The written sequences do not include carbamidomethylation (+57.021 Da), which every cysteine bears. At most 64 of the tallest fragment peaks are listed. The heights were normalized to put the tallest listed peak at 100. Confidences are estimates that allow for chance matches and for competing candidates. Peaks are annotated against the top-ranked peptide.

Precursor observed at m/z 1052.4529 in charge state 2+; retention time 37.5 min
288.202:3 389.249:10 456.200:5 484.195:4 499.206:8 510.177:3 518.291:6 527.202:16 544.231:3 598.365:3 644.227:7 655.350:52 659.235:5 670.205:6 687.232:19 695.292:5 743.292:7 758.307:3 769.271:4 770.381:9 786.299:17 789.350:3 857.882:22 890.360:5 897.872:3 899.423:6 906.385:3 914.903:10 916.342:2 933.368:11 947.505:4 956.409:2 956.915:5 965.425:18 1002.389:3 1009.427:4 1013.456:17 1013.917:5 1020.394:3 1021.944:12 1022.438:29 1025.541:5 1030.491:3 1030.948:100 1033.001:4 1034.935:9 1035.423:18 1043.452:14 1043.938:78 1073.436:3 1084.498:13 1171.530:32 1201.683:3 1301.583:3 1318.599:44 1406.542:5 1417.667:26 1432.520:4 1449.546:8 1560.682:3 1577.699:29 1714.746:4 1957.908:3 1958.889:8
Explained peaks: 288.202 (y2) | 389.249 (y3) | 518.291 (y4) | 655.350 (y5) | 770.381 (y6) | 899.423 (y7) | 1013.456 (y8) | 1084.498 (y9) | 1171.530 (y10) | 1318.599 (y11) | 1417.667 (y12) | 1577.699 (y13) | 789.350 (y13²⁺) | 1714.746 (y14) | 857.882 (y14²⁺) | 914.903 (y15²⁺) | 965.425 (y16²⁺) | 527.202 (b4) | 687.232 (b5) | 786.299 (b6) | 933.368 (b7) | 1020.394 (b8) | 1449.546 (b12) | 1301.583 (y11-NH3) | 1560.682 (y13-NH3) | 906.385 (y15-NH3²⁺) | 956.915 (y16-NH3²⁺) | 510.177 (b4-NH3) | 670.205 (b5-NH3) | 769.271 (b6-NH3) | 916.342 (b7-NH3) | 1002.389 (b8-H2O) | 1073.436 (b9-H2O) | 1432.520 (b12-NH3) | 499.206 (a4) | 659.235 (a5) | 758.307 (a6) | 1043.452 (parent-H2O²⁺) | 1043.938 (parent-NH3²⁺) | 544.231 (internal HCVF)
Ranking:
- (carb)-MTNHCVFSANEDHETIR (prob. 0.99)
Elemental formula: C85H130N28O31S2
Precursor error: +0.7 ppm
Share of listed intensity explained: 68%
Bond coverage: 15 of 16
Protein: eIF5-mimic protein 1 (BZW2, Q9Y6E2)
Precursor neutral mass: 2102.891 Da

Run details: The sample originates from Homo sapiens. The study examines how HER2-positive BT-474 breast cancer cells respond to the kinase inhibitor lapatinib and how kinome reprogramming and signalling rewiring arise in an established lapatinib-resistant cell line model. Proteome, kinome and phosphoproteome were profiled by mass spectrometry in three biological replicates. The proteins underwent trypsin digestion. The peptide ions were fragmented by HCD.